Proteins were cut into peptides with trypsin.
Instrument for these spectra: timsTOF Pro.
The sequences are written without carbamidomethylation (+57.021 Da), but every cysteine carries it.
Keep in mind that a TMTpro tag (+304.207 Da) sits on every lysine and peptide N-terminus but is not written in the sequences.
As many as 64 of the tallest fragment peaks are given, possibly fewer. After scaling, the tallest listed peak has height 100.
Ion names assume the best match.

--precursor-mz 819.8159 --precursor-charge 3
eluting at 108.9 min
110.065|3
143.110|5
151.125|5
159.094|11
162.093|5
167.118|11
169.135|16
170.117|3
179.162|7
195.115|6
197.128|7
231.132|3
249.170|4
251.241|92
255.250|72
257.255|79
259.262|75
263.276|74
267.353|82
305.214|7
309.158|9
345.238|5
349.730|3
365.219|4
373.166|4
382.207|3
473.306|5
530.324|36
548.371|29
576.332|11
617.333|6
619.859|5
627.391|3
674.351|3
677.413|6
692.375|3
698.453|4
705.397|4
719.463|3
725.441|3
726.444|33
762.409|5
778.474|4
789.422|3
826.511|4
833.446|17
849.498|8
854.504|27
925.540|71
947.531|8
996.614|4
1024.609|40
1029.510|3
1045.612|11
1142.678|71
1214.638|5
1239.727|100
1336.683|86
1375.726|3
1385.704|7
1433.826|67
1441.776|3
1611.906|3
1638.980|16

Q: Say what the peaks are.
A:
whole tag	305.21
int(AVPP)	365.22
int(GPVQ)	382.21
b2	473.31
b3	530.32
y2	548.37
y3	677.41
a5	698.45
b5	726.44
a6	826.51
y5	849.50
b6	854.50
b7	925.54
a8	996.61
b8	1024.61
y7	1045.61
y8	1142.68
y9	1239.73
y11	1433.83

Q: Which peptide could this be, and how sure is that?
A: PAGPVQAVPPPPPVATEPK
Estimated confidence: firm, 99%
Runners-up: none close

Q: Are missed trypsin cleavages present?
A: No missed cleavages.